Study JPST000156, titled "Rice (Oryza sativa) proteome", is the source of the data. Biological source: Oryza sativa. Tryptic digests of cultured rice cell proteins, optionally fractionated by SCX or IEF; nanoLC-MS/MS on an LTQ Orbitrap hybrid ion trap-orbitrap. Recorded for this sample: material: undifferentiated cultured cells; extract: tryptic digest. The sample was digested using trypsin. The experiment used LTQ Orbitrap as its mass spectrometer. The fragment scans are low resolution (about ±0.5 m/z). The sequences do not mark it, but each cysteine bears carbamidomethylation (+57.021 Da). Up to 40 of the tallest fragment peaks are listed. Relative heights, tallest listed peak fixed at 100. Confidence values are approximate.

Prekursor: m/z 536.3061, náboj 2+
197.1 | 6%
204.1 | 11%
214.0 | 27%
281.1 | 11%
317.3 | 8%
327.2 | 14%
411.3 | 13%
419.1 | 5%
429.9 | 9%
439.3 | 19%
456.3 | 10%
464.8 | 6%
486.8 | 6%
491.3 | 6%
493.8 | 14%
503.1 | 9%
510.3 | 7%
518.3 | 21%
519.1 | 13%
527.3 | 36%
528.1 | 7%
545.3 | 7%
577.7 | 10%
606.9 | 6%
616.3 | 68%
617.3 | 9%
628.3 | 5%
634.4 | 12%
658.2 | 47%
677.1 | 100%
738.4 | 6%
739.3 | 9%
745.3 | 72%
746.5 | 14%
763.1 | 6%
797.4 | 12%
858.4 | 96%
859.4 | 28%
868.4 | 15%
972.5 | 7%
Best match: VNLEADILGK
Chance of being right: 0.99
PTMs: none
Elemental formula: C47H82N12O16
Monoisotopic mass: 1070.5972 Da
Precursor error: +0.4 ppm
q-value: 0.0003
Order not shown by the fragments: D6-I7, G9-K10
Marked peaks: 197.1 -> b(2)-NH3, 204.1 -> y(2), 214.0 -> b(2), 317.3 -> y(3), 327.2 -> b(3), 429.9 -> y(8)²⁺, 439.3 -> b(4)-NH3, 456.3 -> b(4), 486.8 -> y(9)²⁺, 510.3 -> b(5)-NH3, 545.3 -> y(5), 616.3 -> y(6), 617.3 -> y(6) M+1, 738.4 -> b(7)-NH3, 745.3 -> y(7), 746.5 -> y(7) M+1, 858.4 -> y(8), 859.4 -> y(8) M+1, 868.4 -> b(8), 972.5 -> y(9)